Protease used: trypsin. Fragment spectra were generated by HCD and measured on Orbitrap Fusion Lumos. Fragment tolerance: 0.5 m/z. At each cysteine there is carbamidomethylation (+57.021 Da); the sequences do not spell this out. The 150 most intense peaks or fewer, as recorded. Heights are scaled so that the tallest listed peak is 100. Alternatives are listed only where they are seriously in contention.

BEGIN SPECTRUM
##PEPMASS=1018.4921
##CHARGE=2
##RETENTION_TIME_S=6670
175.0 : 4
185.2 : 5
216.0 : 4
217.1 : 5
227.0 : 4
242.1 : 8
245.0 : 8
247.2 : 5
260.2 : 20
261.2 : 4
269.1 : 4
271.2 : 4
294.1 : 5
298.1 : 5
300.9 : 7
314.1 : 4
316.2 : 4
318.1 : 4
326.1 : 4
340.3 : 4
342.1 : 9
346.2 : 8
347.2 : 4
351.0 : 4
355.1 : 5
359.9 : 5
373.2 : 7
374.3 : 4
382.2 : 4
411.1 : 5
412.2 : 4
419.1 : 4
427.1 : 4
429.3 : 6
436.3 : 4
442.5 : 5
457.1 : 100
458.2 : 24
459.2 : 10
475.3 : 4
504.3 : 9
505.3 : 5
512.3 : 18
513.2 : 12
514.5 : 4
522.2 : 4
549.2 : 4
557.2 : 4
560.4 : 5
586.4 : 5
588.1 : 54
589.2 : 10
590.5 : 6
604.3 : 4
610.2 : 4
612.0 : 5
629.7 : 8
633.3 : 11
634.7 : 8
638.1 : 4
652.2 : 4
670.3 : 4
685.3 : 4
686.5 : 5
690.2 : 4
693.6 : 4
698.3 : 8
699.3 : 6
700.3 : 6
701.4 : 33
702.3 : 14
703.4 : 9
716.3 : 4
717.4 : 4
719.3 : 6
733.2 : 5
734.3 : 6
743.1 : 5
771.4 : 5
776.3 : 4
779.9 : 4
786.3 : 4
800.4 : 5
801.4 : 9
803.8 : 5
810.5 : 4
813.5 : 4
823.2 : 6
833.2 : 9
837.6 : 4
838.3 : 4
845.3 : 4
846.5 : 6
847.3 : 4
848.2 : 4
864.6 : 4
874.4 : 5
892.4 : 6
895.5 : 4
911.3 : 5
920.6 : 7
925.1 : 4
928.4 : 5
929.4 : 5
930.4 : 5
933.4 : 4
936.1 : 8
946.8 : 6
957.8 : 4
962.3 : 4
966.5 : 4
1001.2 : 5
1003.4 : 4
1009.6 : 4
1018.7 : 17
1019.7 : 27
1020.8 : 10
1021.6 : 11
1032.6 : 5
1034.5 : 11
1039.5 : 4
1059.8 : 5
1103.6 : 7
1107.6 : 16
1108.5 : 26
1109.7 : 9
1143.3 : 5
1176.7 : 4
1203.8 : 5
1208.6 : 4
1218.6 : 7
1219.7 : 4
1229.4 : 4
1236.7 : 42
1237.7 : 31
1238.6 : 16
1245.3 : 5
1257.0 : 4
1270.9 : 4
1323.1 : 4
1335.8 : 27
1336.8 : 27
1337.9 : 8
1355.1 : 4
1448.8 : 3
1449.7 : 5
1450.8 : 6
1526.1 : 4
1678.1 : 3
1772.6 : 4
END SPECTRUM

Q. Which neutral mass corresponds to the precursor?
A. 2034.970 Da, which is the difference m/z − 1.00728 multiplied by 2.

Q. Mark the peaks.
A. y2 = 260.2, y3 = 373.2, y4 = 504.3, y5 = 633.3, y7 = 846.5, y8 = 933.4, y10 = 1107.6, y11 = 1236.7, y12 = 1335.8, y13 = 1448.8, b3 = 342.1, b4 = 457.1, b5 = 588.1, b6 = 701.4, b7 = 800.4, b8 = 929.4, y2-H2O = 242.1, y11-H2O = 1218.6, b8-H2O = 911.3, a3 = 314.1, b4 isotope = 458.2, b5 isotope = 589.2, b6 isotope = 702.3, y7 isotope = 847.3, y11 isotope = 1237.7, y12 isotope = 1336.8

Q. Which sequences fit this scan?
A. (pyro)-QMVDMLVESSSNVEMILK [confident]

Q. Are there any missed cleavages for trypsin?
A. No missed sites.